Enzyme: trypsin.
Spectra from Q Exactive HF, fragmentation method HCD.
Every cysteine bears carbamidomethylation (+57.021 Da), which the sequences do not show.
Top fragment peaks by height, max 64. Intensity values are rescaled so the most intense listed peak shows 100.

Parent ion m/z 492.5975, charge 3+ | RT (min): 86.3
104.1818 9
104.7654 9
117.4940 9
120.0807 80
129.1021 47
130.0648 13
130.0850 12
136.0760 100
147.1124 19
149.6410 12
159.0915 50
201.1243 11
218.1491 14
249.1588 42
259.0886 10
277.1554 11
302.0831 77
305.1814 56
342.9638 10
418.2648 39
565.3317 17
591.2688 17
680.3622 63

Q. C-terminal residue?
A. Lysine (K)

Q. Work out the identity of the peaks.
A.
147.1124,y1
218.1491,y2
305.1814,y3
418.2648,y4
565.3317,y5
680.3622,y6
277.1554,b2
129.1021,y1-H2O
130.0850,y1-NH3
201.1243,y2-NH3
249.1588,a2
120.0807,F immonium
136.0760,Y immonium

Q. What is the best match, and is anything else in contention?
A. YLKDYIDFISAK [0.99]

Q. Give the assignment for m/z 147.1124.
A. That peak, m/z 147.1124, is y1: the last residue (K), charge 1+.